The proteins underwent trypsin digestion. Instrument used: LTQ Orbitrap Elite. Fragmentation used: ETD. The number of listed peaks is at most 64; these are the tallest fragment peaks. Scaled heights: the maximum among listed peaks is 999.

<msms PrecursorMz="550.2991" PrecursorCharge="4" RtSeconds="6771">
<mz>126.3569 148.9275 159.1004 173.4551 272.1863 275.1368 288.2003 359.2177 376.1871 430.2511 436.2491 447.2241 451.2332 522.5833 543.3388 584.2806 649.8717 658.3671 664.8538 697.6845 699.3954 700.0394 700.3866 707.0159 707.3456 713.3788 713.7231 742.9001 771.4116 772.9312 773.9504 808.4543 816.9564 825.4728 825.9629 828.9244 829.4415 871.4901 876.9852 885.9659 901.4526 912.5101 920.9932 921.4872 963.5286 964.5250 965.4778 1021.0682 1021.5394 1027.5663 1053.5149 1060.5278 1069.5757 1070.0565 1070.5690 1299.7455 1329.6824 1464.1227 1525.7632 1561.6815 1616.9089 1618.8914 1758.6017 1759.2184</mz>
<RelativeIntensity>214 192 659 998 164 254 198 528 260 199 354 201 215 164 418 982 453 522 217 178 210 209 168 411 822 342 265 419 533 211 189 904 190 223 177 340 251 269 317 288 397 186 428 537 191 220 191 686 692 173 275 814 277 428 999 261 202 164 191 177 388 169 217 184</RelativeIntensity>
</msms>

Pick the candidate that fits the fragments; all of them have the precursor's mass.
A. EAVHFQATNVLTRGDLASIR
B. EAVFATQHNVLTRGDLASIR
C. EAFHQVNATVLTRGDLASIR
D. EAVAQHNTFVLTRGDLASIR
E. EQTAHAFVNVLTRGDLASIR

Option: E; peptide: EQTAHAFVNVLTRGDLASIR.

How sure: 99%
Ion assignments:
584.2806  c5
808.4543  z15++
159.1004  z1
921.4872  c17++ 13C
771.4116  c14++
359.2177  z3
658.3671  z6
649.8717  z12++
920.9932  c17++
742.9001  c13++
543.3388  z5
901.4526  c8
1616.9089  z15+H
436.2491  z8++
828.9244  c15++
876.9852  z16++
871.4901  z8
1299.7455  z12+H
376.1871  c3
275.1368  c2
664.8538  c12++
451.2332  c8++
772.9312  z14++
699.3954  z13++
447.2241  c4
430.2511  z4
912.5101  z17++
272.1863  z2